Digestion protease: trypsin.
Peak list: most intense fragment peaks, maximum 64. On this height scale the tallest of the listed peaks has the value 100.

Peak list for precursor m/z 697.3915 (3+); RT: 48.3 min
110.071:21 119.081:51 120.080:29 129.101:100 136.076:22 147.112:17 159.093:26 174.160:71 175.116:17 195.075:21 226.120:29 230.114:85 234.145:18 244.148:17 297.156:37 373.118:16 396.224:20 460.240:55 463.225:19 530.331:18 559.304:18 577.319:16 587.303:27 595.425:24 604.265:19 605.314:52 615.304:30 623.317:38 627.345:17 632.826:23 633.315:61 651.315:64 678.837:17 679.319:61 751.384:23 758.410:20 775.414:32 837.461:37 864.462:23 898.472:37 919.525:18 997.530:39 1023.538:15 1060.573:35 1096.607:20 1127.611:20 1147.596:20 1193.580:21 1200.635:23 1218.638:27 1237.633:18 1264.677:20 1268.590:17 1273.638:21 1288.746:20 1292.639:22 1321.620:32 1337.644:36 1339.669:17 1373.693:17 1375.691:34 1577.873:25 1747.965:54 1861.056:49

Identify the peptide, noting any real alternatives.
{"TQLGLLSLHLQQANLPESK": 0.99}

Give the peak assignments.
110.071 -> H immonium, 147.112 -> y1, 230.114 -> b2, 234.145 -> y2, 396.224 -> int(ANLP), 460.240 -> y4, 632.826 -> y11²⁺, 758.410 -> y7, 837.461 -> y15-NH3²⁺, 1127.611 -> y10, 1264.677 -> y11, 1577.873 -> y14, 1747.965 -> y16, 1861.056 -> y17

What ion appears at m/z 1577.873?
Ion: y14. m/z: 1577.873. Corresponds to the last 14 residues (LSLHLQQANLPESK), charge 1+.